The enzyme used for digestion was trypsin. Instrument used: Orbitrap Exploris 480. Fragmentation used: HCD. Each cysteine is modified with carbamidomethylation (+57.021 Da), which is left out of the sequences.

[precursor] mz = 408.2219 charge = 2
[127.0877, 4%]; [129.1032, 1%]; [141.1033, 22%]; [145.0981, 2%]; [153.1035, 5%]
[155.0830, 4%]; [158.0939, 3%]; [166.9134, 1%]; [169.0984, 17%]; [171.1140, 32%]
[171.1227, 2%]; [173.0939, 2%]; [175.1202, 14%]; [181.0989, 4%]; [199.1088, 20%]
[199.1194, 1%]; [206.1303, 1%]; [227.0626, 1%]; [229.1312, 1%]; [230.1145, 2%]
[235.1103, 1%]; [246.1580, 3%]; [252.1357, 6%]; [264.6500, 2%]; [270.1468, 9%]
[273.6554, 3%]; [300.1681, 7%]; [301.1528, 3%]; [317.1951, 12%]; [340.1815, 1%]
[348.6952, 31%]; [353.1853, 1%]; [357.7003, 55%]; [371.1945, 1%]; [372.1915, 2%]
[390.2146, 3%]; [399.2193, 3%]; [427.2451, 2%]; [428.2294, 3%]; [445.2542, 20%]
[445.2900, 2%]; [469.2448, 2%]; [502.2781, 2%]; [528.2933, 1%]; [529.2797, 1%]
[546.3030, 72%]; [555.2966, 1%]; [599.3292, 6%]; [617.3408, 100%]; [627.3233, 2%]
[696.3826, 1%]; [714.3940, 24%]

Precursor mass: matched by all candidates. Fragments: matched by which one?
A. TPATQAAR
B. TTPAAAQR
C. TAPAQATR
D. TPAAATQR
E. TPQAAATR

Selected: A, TPATQAAR.

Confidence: 0.99
What each peak is:
175.1202	y1
246.1580	y2
317.1951	y3
445.2542	y4
546.3030	y5
273.6554	y5++
617.3408	y6
714.3940	y7
357.7003	y7++
199.1088	b2
270.1468	b3
371.1945	b4
158.0939	y1-NH3
229.1312	y2-NH3
300.1681	y3-NH3
427.2451	y4-H2O
428.2294	y4-NH3
528.2933	y5-H2O
529.2797	y5-NH3
264.6500	y5-H2O++
599.3292	y6-H2O
696.3826	y7-H2O
348.6952	y7-H2O++
181.0989	b2-H2O
252.1357	b3-H2O
353.1853	b4-H2O
171.1140	a2
399.2193	precursor-H2O++
141.1033	int PA-CO
145.0981	int AT-CO
155.0830	int AT-H2O
169.0984	int PA
173.0939	int AT
230.1145	int TQ
301.1528	int ATQ
372.1915	int ATQA
469.2448	int PATQA